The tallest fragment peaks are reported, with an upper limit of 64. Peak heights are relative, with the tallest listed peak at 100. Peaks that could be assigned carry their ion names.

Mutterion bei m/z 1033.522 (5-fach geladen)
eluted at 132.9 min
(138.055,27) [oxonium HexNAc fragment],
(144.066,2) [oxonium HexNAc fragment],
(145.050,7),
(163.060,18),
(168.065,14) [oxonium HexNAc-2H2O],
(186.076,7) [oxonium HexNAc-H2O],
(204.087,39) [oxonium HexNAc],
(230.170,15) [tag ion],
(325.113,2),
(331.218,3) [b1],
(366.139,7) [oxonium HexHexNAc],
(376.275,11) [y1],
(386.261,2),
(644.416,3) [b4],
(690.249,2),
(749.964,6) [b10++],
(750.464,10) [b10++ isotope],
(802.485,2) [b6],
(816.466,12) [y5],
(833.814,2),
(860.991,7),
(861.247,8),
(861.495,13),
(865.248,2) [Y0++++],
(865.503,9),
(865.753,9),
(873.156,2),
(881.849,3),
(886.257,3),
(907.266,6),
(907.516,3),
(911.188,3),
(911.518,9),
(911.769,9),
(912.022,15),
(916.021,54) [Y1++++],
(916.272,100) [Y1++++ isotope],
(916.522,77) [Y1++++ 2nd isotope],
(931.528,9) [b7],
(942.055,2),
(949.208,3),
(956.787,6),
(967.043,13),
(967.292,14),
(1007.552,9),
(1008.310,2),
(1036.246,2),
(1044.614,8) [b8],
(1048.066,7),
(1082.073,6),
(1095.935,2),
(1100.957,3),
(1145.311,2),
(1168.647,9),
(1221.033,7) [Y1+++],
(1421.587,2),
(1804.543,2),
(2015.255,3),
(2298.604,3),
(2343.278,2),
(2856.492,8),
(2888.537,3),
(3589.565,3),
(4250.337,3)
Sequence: (+229.16)-TITVSAELPK(+229.16)PSISSNNSK(+229.16)PVEDK(+229.16) with an N-glycan of about 1705 Da, composition not settled, taking the precursor as the M+1 isotope peak 0.90
Measured neutral mass: 5162.574 Da

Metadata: Sample source (organism): Homo sapiens. Experimental condition: material: lung tissue; clinical group: never-smoker lung adenocarcinoma without EGFR or ALK alteration; extract: tryptic peptides, high-pH reversed-phase fraction, global proteome; fraction: 7. Protein digestion was performed with trypsin. Run on Q Exactive, fragmented with HCD.